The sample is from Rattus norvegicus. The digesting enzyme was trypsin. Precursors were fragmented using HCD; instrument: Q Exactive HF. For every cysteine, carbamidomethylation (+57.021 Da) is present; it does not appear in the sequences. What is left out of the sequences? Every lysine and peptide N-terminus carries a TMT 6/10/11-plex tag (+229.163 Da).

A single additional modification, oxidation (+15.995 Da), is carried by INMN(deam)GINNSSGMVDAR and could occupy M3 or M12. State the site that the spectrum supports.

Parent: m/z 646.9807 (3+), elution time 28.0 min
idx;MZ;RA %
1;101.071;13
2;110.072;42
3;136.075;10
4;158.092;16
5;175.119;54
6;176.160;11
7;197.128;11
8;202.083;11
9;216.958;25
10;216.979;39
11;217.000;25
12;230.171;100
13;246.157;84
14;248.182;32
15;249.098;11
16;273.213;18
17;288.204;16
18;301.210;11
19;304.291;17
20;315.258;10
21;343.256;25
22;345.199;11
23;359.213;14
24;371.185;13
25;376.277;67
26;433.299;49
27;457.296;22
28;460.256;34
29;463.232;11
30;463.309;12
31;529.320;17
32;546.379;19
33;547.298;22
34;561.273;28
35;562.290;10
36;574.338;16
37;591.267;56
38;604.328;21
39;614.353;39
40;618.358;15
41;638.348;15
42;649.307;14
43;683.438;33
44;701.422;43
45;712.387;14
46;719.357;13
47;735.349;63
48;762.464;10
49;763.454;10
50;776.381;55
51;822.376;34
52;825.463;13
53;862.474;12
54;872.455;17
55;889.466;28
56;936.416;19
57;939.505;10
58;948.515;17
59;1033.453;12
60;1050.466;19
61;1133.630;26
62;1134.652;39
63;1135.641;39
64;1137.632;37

Take y7 at 735.349, b5 at 776.381 and y8 at 822.376: this evidence fits M3 and not M12. Modified at M3: INM(ox)N(deam)GINNSSGMVDAR.

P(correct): 0.99
Peak assignments:
  158.092 y1-NH3
  175.119 y1
  230.171 intact tag
  246.157 y2
  315.258 a1
  343.256 b1
  457.296 b2
  460.256 y4
  604.328 b3
  712.387 b5-CH4SO
  719.357 b4
  735.349 y7
  776.381 b5
  822.376 y8
  825.463 b6-CH4SO
  872.455 b6-NH3
  889.466 b6
  936.416 y9
  939.505 b7-CH4SO
  1033.453 y10-NH3
  1050.466 y10